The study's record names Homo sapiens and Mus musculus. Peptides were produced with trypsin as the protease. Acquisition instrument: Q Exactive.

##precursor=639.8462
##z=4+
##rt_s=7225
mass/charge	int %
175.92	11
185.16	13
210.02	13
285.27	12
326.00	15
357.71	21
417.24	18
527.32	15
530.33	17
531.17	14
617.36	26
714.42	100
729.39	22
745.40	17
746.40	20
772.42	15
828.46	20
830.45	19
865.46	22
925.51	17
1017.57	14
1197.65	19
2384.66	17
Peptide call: APTEEGKKELLFLSNANPSLLER, probability 0.90
Error: -1.5 ppm
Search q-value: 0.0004
Protein's organism: Homo sapiens
Neutral mass: 2555.356 Da
Identified fragments:
  417.24 y(3) +LER
  530.33 y(4) +L
  617.36 y(5) +S
  714.42 y(6) +P
  357.71 y(6)(2+)
  828.46 y(7) +N
  772.42 b(14)(2+)